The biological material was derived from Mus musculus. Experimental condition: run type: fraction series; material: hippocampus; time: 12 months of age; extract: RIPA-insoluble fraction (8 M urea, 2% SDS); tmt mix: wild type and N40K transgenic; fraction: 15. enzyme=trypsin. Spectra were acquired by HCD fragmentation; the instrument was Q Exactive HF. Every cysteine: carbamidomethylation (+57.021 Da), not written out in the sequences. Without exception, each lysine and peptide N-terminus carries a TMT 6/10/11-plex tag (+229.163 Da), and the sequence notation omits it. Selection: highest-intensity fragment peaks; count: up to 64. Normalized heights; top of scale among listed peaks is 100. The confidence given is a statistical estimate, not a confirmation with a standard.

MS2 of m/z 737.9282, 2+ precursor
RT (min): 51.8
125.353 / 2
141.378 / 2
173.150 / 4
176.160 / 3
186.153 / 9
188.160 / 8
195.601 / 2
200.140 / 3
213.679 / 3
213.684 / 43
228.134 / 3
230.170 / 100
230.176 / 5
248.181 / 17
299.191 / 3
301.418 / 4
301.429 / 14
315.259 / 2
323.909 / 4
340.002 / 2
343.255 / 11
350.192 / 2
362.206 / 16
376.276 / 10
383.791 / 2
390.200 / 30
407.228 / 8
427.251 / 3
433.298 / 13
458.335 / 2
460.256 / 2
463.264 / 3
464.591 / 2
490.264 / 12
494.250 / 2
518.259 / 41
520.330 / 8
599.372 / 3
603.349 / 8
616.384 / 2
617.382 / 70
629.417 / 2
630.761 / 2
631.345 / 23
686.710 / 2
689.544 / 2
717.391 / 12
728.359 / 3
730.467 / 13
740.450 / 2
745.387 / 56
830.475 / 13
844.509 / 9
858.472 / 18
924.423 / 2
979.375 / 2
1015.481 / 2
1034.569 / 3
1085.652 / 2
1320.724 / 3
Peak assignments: y1 +K 376.28, y2 +G 433.30, y3 +S 520.33, y4 +P 617.38, y5 +L 730.47, y6 +N 844.51, y8 +QL 1085.65, b1 +C 390.20, b2 +Q 518.26, b3 +L 631.35, b4 +N 745.39, b5 +L 858.47, y4-H2O 599.37, b4-NH3 728.36, a1 362.21, a2 490.26, a3 603.35, a4 717.39, a5 830.48, int. LN-CO 200.14, int. LN 228.13, cleaved tag 230.17
Putative peptide: CQLNLPSGK (almost certain)
Molecular formula: C58[13C]8H113N15[15N]2O18S
Calculated monoisotopic mass: 1473.8379 Da
Error: +2.7 ppm
Backbone bonds with an ion: 8 of 8
Organism: Mus musculus
Neutral mass: 1473.842 Da